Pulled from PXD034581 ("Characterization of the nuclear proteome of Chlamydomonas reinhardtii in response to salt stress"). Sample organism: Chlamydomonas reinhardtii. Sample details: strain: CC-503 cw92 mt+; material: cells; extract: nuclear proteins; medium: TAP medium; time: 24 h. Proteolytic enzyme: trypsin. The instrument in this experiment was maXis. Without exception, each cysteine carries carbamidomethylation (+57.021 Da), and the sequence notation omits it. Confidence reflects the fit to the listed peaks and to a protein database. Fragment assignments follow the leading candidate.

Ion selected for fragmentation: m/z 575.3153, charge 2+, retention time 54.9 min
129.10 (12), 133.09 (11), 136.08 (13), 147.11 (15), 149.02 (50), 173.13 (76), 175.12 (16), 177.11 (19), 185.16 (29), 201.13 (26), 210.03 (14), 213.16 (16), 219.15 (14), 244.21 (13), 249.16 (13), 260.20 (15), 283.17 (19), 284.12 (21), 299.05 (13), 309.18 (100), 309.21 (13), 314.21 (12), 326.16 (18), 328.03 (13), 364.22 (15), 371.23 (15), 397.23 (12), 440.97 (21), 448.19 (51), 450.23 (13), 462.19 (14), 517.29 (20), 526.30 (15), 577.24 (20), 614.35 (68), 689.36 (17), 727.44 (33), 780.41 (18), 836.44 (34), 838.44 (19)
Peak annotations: 147.11 = y1+, 260.20 = y2+, 526.30 = y4+, 689.36 = y5+, 836.44 = y6+, 201.13 = b2+, 314.21 = b3+, 129.10 = y1-H2O+, 371.23 = y3-H2O+, 173.13 = a2+, 448.19 = FYH internal, 577.24 = FYHE internal, 136.08 = Y immonium
Likeliest peptide: SLLFYHELK (prob. 0.99)
PTMs: none
Calculated monoisotopic mass: 1148.6230 Da
Order not fixed by the main ion series: S1-L2, H6-E7